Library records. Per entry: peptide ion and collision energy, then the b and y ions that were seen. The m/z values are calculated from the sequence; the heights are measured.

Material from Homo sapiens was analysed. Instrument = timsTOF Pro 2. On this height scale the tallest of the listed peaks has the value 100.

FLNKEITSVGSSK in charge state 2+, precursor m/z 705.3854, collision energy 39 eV
	261.160, 90% b2
	375.203, 84% b3
	378.198, 82% y4
	477.267, 94% y5
	503.298, 72% b4
	564.299, 44% y6
	632.340, 49% b5
	665.346, 28% y7
	745.424, 37% b6
	778.430, 47% y8
	846.472, 33% b7
	907.473, 100% y9
	1035.568, 30% y10
	1149.611, 85% y11
	1176.626, 57% b11

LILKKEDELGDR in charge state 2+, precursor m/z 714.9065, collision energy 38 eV
	347.167, 56% y3
	460.251, 51% y4
	468.354, 43% b4
	589.294, 42% y5
	596.449, 76% b5
	704.321, 47% y6
	725.492, 39% b6
	833.364, 83% y7
	840.519, 53% b7
	961.458, 100% y8
	969.562, 42% b8
	1082.646, 38% b9
	1089.553, 65% y9
	1202.638, 58% y10
	1254.694, 37% b11

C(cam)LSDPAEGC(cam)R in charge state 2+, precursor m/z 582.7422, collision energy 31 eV
	392.171, 38% y3
	476.181, 24% b4
	521.214, 44% y4
	592.251, 22% y5
	689.304, 100% y6
	804.331, 12% y7
	891.362, 39% y8

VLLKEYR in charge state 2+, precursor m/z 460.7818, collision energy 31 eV
	213.160, 23% b2
	338.182, 37% y2
	467.225, 24% y3
	583.381, 19% b5
	595.320, 54% y4
	708.404, 100% y5
	746.445, 20% b6
	821.488, 16% y6

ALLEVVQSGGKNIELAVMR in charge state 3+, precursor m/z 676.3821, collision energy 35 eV
	405.228, 15% y3
	427.255, 10% b4
	476.265, 21% y4
	526.324, 87% b5
	589.349, 30% y5
	637.848, 44% y12^2
	701.877, 45% y13^2
	718.392, 24% y6
	719.899, 49% b14^2
	751.411, 100% y14^2
	800.946, 47% y15^2
	831.476, 34% y7
	840.483, 21% b8
	865.467, 46% y16^2
	922.009, 54% y17^2
	945.519, 49% y8
	954.525, 32% b10
	978.551, 20% y18^2
	1073.614, 28% y9
	1130.635, 6% y10
	1187.656, 18% y11
	1196.663, 21% b12
	1274.688, 33% y12
	1501.816, 41% y14